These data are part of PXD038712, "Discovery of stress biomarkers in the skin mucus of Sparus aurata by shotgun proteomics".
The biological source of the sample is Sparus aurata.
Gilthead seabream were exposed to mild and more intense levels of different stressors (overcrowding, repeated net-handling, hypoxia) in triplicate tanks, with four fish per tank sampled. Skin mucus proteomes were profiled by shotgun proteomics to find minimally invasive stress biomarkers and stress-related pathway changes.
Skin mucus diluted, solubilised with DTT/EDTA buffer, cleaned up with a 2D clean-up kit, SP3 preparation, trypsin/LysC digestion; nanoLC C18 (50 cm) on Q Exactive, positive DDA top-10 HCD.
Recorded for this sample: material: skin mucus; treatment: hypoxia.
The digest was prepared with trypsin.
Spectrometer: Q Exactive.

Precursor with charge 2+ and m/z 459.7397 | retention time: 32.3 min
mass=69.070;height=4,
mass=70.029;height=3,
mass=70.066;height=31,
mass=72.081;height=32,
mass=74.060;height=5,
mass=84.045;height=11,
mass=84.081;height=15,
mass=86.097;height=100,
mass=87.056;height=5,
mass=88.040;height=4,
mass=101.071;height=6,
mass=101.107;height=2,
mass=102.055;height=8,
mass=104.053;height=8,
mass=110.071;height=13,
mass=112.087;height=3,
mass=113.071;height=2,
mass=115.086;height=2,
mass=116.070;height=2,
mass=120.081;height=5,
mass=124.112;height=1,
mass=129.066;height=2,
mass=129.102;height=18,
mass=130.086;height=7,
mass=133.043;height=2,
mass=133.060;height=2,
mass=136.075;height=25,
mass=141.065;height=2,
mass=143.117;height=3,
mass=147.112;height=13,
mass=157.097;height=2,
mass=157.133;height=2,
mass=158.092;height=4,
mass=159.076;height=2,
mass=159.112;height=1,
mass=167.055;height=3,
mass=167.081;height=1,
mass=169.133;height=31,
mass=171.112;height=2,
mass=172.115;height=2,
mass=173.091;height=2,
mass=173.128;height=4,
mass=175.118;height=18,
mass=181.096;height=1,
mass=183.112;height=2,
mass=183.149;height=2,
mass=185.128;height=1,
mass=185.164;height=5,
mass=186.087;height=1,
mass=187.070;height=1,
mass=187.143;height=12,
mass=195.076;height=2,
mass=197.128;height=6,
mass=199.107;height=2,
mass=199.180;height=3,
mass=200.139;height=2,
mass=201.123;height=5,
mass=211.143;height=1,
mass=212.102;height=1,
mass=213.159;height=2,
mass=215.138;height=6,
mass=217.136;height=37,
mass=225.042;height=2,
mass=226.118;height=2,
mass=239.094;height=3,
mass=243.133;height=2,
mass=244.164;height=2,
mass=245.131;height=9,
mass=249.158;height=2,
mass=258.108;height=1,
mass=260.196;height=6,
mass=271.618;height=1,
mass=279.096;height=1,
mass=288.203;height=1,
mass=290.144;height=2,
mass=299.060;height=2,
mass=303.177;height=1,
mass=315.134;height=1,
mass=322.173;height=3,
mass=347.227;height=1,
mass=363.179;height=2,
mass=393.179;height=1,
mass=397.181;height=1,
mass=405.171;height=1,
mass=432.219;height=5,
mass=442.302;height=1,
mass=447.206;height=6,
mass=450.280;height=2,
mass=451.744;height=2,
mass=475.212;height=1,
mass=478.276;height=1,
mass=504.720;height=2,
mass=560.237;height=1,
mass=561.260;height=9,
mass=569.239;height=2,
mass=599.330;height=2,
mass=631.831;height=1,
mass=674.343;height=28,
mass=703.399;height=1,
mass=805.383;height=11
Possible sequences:
* IMLEQER [0.99]
Monoisotopic mass: 917.4641 Da
Observed mass: 917.465 Da
Stretches of unproven order: Q5-E6
Ion assignments:
84.05 imm. E-H2O
86.10 imm. L/I
101.07 imm. Q
102.06 imm. E
104.05 imm. M
112.09 imm. R-NH3
158.09 y1-NH3+
175.12 y1+
217.14 a2+
245.13 b2+
432.22 y3+
561.26 y4+
674.34 y5+
805.38 y6+